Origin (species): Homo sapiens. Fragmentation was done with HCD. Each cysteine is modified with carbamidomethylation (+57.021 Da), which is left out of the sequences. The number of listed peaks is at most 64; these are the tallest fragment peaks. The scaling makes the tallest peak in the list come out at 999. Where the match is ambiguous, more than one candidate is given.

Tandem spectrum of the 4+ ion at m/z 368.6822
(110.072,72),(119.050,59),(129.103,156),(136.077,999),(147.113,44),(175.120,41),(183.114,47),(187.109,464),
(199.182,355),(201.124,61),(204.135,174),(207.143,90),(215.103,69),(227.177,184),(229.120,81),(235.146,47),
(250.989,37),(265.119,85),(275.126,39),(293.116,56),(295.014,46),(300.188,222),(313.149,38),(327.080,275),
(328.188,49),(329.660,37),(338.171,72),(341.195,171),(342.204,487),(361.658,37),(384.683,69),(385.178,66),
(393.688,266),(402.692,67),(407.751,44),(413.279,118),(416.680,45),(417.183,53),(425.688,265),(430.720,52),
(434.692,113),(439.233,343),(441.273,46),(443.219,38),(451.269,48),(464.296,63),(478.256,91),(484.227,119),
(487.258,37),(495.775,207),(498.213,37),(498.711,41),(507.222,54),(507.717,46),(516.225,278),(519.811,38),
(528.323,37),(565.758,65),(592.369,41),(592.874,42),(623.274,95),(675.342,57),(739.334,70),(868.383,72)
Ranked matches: {"ILDVYENM[Oxidation]HHGK": "99%"}
Modified residues: oxidation on M8
Elemental formula: C64H98N18O20S
Theoretical neutral mass: 1470.6925 Da
Precursor error: +4.8 ppm
Share of listed intensity explained: 66%
Bonds covered: 10 of 11
From protein: MAP kinase-activated protein kinase 3 (MAPKAPK3, Q16644)
Position in protein: 100-111
Order taken from the database: none
Annotated peaks:
147.11  y1
204.14  y2
341.20  y3
478.26  y4
313.15  y5²⁺
739.33  y6
868.38  y7
434.69  y7²⁺
516.23  y8²⁺
565.76  y9²⁺
623.27  y10²⁺
227.18  b2
342.20  b3
441.27  b4
129.10  y1-H2O
187.11  y2-NH3
361.66  y6-NH3²⁺
402.69  y7-CH4SO²⁺
425.69  y7-H2O²⁺
484.23  y8-CH4SO²⁺
507.22  y8-H2O²⁺
507.72  y8-NH3²⁺
199.18  a2
413.28  a4
201.12  internal-LD-CO
215.10  internal-DV
229.12  internal-LD
265.12  internal-YE-CO
275.13  internal-HH
293.12  internal-YE
328.19  internal-LDV
110.07  imm(H)
136.08  imm(Y)